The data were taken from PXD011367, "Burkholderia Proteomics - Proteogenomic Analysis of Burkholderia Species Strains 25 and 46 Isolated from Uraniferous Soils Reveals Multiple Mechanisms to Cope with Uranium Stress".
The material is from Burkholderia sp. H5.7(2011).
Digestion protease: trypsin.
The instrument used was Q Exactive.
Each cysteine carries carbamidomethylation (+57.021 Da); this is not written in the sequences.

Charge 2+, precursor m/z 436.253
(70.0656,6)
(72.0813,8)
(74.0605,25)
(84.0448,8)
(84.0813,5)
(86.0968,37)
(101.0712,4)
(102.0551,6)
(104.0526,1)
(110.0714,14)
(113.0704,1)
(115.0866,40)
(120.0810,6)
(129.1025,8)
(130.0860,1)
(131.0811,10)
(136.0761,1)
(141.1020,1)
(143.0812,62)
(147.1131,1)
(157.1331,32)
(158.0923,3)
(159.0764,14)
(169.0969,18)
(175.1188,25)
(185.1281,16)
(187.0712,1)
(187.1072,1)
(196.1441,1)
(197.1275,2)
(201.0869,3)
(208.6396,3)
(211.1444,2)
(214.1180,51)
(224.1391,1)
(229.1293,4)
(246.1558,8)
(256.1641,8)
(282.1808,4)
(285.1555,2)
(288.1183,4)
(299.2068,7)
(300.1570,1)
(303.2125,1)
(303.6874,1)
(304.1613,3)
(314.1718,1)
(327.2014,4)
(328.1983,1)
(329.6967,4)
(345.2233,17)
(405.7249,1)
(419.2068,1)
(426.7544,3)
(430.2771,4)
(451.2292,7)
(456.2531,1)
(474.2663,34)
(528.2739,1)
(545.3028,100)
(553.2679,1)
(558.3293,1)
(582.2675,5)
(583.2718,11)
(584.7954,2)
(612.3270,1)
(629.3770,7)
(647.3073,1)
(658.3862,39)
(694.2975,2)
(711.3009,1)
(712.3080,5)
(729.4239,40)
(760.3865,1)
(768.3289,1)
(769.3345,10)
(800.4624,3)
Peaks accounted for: imm V 72.08, imm E-H2O 84.04, imm L/I 86.10, imm E 102.06, a(2) 115.09, b(2) 143.08, int. AL-CO 157.13, y(1)-NH3 158.09, y(1) 175.12, int. AL 185.13, int. AE 201.09, b(3) 214.12, y(2)-NH3 229.13, y(2) 246.16, int. AAL 256.16, a(4) 299.21, int. AEV 300.16, int. LAE 314.17, b(4) 327.20, y(3)-NH3 328.20, y(6)^2+ 329.70, y(3) 345.22, y(4)-H2O 456.25, y(4) 474.27, y(5)-NH3 528.27, y(5) 545.30, y(6) 658.39, y(7) 729.42, y(8) 800.46
Peptide matches:
#1 AAALAEVAR - 0.99
Modifications: none
Chemical formula: C37H66N12O12
Monoisotopic mass: 870.4923 Da
Matched intensity: 73%
Residues whose order the peaks leave open: none